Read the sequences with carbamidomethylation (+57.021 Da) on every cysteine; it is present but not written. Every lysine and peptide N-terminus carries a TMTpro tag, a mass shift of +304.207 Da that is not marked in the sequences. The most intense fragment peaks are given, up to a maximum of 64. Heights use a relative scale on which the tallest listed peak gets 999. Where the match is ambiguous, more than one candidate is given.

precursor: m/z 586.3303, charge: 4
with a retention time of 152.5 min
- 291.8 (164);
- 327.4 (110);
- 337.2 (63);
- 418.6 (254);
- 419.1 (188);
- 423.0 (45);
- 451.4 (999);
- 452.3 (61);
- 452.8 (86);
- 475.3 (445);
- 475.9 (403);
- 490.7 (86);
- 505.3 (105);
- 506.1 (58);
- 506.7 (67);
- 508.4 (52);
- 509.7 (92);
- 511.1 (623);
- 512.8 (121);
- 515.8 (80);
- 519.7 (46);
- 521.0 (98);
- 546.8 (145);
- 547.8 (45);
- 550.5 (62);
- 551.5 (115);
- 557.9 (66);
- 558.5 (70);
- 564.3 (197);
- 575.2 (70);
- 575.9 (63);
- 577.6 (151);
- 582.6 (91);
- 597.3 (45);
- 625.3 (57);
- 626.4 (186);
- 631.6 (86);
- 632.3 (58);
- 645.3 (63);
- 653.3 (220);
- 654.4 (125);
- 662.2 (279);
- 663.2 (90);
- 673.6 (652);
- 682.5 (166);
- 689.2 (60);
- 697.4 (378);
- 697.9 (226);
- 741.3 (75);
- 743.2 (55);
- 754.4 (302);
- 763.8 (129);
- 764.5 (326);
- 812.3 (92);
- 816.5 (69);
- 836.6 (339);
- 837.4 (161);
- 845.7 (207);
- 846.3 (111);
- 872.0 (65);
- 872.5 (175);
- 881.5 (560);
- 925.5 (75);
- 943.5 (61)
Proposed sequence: SIPAYLAETLYYAMK
Match probability: 99%
Modifications: only the fixed ones
Formula: C98[13C]14H174N18[15N]4O29S
Explained intensity: 44%
Cleavages seen: 10 of 14
From protein: Annexin A5 (Anxa5, P48036)
Residues: 244-258
Protein's organism: Mus musculus
What each peak is: y1 at 451.4, y2 at 582.6, y2++ at 291.8, y3++ at 327.4, y4 at 816.5, y7++ at 597.3, y8++ at 662.2, y9++ at 697.4, y10++ at 754.4, b2 at 505.3, b5 at 836.6, b7++ at 511.1, b10++ at 682.5, b12++ at 845.7, b4 or b10-H2O++ at 673.6, y1 isotope at 452.3, b5 isotope at 837.4

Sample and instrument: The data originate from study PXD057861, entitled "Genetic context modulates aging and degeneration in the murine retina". Biological source: Mus musculus. Recorded for this sample: material: retina; mixed conditions: nine mouse strains at 4, 12 and 18 months, both sexes, plus pooled carrier channel. Enzymatic digestion was performed using trypsin. Instrument = Orbitrap Eclipse; fragmentation = CID. MS2 resolution: low (0.5 m/z tolerance).